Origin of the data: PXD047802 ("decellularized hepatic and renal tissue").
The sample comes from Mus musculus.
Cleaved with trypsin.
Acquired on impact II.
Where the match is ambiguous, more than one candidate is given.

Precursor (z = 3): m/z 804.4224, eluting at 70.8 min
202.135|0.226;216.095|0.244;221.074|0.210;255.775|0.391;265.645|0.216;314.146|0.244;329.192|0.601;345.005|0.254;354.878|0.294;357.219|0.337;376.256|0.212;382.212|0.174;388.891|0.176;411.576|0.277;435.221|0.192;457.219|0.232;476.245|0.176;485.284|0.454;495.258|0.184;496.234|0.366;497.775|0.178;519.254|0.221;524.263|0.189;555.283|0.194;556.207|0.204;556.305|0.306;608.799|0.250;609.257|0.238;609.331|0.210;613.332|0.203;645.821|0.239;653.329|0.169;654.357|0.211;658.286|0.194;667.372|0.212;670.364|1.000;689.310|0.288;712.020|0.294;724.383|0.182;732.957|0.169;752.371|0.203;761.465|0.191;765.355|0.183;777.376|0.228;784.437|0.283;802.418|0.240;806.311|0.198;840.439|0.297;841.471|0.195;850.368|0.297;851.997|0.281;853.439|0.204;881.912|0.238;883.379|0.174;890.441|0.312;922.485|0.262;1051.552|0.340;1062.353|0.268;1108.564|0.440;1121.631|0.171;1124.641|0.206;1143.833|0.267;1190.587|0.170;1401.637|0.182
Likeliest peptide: GAAGGLGGPGGLGGPGGLGGPGGLGGAGVPGR
Confidence: 90%
Also possible: none close
Modifications: none
Calculated mass: 2410.2466 Da
Backbone bonds with an ion: 11 of 31
Measured neutral mass: 2410.245 Da
Peptide ends: one end was not made by the enzyme
Order not fixed by the main ion series: G1-G5, L6-G11, L12-G13, G14-G17, P21-L24, G26-A27, G28-V29, P30-R32
Fragment matches: [(329.192, "y3"), (485.284, "y5"), (613.332, "y7"), (670.364, "y8"), (497.775, "y12++"), (1051.552, "y13"), (1108.564, "y14"), (314.146, "b5"), (752.371, "b11"), (922.485, "b13"), (1190.587, "b17"), (653.329, "y8-NH3")]